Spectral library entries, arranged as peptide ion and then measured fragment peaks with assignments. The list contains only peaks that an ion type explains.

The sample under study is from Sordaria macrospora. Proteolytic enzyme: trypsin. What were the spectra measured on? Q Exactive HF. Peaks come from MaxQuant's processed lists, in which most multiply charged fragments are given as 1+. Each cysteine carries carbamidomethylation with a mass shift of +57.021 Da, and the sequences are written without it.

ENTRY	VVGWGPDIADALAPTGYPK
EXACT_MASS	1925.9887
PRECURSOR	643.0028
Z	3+
# Mass	Int.	Ion
136.076	81	imm Y
147.113	17	y1
159.093	28	imm W
171.149	25	a2
199.145	24	b2
226.157	10	y2-H2O
244.166	46	y2
300.158	10	int DIA
407.230	13	y3
419.197	12	int PTGY
464.250	13	y4
547.286	11	y5-H2O
565.299	10	y5
637.336	10	p-NH3 3+
662.353	100	y6
711.348	15	b7
733.393	40	y7
846.479	14	y8
1010.506	13	b10
Confidence in the match: 99%

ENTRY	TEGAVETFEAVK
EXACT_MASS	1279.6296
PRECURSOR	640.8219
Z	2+
# Mass	Int.	Ion
101.072	9	int GA-CO
102.056	9	imm E
120.081	14	imm F
129.067	6	int GA
129.103	16	y1-H2O
130.087	8	y1-NH3
143.118	4	int AV-CO
147.113	23	y1
159.077	6	int EG-CO
171.113	6	int AV
187.071	7	int EG
201.124	9	int VE-CO
203.103	100	a2
213.087	9	b2-H2O
228.134	6	int GAV
229.119	4	int VE
231.098	60	b2
240.098	3	int EGA-H2O
246.181	7	y2
249.123	3	int TF
258.109	5	int EGA
270.109	8	b3-H2O
288.119	51	b3
317.219	17	y3
331.162	11	a4
341.147	9	b4-H2O
348.156	6	int FEA
359.156	21	b4
378.167	3	int ETF
440.217	6	b5-H2O
446.262	9	y4
458.226	5	b5
593.331	11	y5
694.382	24	y6
823.423	42	y7
922.491	31	y8
993.533	5	y9
1050.549	67	y10
Confidence in the match: 99%